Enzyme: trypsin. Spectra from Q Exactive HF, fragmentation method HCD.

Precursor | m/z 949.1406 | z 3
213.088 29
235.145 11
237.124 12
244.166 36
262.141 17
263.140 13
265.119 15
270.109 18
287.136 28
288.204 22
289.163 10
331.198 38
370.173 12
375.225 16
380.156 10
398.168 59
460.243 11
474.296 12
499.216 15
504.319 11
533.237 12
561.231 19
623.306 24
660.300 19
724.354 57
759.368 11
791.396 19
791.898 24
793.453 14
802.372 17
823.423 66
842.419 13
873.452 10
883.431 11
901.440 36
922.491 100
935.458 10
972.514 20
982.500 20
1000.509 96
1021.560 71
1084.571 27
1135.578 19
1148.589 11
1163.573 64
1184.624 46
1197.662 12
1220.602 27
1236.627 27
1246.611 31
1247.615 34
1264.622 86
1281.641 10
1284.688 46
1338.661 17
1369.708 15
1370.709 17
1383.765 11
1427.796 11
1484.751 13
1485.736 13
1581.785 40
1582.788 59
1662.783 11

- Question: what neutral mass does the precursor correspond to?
  Result 2844.400 Da; calc: (m/z − 1.00728) × 3.

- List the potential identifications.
  DSSNLRDIVYTPDGQYVVVTYQ[Deamidated]SPK (99%)

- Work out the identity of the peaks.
  internal PD = 213.088, internal VY-CO = 235.145, internal YT-CO = 237.124, y2 = 244.166, internal VY = 263.140, internal YT = 265.119, internal PDG = 270.109, y3 = 331.198, internal PDGQ = 398.168, y4 = 460.243, b5-H2O = 499.216, internal PDGQY = 561.231, y5 = 623.306, internal PDGQYV = 660.300, y6 = 724.354, y14++ = 791.396, y14++ isotope = 791.898, y7 = 823.423, b8-H2O = 883.431, b8 = 901.440, y8 = 922.491, a9 = 972.514, b9-H2O = 982.500, b9 = 1000.509, y9 = 1021.560, a10 = 1135.578, b10 = 1163.573, y10 = 1184.624, a11 = 1236.627, b11-H2O = 1246.611, b11-H2O isotope = 1247.615, b11 = 1264.622, y12 = 1369.708, y12 isotope = 1370.709, y14 = 1581.785, y14 isotope = 1582.788

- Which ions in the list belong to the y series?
  y2, y3, y4, y5, y6, y7, y8, y9, y10, y12 and y14.

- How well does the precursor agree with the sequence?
  Compared with the calculated m/z (949.1345), the error amounts to +6.4 ppm.

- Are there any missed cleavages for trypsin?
  1 (after R6).

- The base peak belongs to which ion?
  The peak at m/z 922.491 comes from y8, that is, the last 8 residues (VVTYQSPK), charge 1+.